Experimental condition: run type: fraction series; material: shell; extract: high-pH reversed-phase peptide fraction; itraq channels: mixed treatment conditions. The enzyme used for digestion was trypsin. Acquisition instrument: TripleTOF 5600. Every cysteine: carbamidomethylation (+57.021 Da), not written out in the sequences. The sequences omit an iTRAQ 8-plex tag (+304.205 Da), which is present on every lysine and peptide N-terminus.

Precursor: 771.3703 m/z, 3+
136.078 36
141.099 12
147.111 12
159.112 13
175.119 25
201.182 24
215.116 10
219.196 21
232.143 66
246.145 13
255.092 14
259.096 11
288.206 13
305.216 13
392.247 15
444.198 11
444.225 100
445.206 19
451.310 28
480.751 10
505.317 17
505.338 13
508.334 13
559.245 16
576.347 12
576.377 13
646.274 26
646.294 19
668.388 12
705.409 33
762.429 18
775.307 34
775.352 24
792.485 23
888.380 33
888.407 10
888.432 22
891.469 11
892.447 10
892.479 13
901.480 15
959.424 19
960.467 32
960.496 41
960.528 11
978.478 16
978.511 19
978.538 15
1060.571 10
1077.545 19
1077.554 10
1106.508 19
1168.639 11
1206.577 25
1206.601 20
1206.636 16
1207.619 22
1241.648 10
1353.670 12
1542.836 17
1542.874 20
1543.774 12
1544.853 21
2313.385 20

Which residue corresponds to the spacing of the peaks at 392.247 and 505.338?
The match is leucine or isoleucine (L/I): gap 113.091, residue mass 113.084.

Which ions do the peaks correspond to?
444.225,y4
232.143,y2
960.496,b7-H2O
775.307,y7
705.409,b4
646.274,y6
175.119,y1
1206.601,b9
978.511,b7
959.424,y9
1106.508,y10
762.429,b5
559.245,y5
392.247,b1
505.338,b2
576.377,b3
1353.670,b10
891.469,b6
888.407,y8
215.116,y2-NH3
1077.554,b8

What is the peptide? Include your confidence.
SLAEGESVEFAIESDPDGR
Confidence in the match: near certain, 99%
Competing matches: -